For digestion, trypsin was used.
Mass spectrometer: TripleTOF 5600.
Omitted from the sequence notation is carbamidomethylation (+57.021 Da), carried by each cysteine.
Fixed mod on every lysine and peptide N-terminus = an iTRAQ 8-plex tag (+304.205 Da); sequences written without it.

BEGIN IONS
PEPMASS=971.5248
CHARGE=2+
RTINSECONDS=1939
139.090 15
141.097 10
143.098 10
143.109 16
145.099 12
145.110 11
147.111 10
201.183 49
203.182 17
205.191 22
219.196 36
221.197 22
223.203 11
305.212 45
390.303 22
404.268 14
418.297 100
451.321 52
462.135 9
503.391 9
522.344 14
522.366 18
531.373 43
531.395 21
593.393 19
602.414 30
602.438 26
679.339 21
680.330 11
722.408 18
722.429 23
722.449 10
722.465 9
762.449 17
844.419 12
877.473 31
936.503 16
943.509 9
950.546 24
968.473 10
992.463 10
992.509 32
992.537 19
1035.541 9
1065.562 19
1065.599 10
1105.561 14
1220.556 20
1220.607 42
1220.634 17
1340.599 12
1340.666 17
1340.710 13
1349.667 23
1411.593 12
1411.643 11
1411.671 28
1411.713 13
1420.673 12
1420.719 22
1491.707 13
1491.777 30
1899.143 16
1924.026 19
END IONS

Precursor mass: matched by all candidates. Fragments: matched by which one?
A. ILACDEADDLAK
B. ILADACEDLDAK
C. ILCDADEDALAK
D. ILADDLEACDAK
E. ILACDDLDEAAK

E

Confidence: near certain
Fragment ions:
y1 451.321
y3 593.393
y4 722.429
y6 950.546
y7 1065.562
y10 1411.671
b1 418.297
b2 531.373
b3 602.414
b4 762.449
b5 877.473
b6 992.509
b8 1220.607
b9 1349.667
b10 1420.673
b11 1491.707
a1 390.303
a2 503.391
intact tag 305.212